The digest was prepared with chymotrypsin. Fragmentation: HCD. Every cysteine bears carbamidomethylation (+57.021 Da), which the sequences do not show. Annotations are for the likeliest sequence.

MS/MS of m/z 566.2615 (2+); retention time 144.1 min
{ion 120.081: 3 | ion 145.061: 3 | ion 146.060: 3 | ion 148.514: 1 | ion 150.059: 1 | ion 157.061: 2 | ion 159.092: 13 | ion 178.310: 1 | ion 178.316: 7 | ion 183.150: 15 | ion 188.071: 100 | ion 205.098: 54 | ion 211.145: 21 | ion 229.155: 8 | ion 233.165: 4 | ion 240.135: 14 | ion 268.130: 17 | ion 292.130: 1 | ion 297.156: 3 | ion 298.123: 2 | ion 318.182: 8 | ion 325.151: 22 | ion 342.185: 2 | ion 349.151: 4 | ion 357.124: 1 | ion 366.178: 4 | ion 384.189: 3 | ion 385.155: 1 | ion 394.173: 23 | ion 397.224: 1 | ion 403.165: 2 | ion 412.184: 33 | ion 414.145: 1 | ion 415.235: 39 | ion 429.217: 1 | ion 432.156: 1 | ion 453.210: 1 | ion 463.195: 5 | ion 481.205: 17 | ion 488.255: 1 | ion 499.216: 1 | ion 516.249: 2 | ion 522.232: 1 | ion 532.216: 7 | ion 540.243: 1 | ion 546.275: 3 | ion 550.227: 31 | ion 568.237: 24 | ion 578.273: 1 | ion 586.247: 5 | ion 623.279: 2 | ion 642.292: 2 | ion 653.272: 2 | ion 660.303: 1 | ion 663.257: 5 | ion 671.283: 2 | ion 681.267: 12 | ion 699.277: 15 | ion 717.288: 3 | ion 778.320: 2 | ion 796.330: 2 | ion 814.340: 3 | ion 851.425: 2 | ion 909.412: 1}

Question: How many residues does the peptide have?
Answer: It has 11 residues.

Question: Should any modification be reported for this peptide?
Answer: Yes. The peptide carries the following: cyclisation to pyroglutamate on the N-terminus.

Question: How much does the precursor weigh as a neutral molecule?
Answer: The value is 1130.508 Da, the product of (m/z − 1.00728) and 2.

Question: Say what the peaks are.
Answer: 145.061 -> internal GS; 159.092 -> imm(W); 183.150 -> internal PL-CO; 205.098 -> y1; 211.145 -> internal PL; 240.135 -> a3; 268.130 -> b3; 297.156 -> a4; 318.182 -> y2; 325.151 -> b4; 342.185 -> internal MPL; 384.189 -> a5; 394.173 -> b5-H2O; 397.224 -> y3-H2O; 403.165 -> internal SSMP; 412.184 -> b5; 415.235 -> y3; 429.217 -> internal SMPL; 481.205 -> b6-H2O; 499.216 -> b6; 546.275 -> y4; 568.237 -> b7-H2O; 586.247 -> b7; 699.277 -> b8-H2O; 717.288 -> b8; 796.330 -> b9-H2O; 814.340 -> b9; 909.412 -> b10-H2O

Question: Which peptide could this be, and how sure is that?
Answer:
1) (pyro)-QGVGSSSMPLW: 0.99

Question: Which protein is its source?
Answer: Vesicular integral-membrane protein VIP36 (LMAN2, Q12907), residues 65 to 75.

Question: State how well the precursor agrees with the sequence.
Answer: We calculate m/z 566.2606, so the error is +1.6 ppm.

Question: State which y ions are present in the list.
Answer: y1, y2, y3 and y4.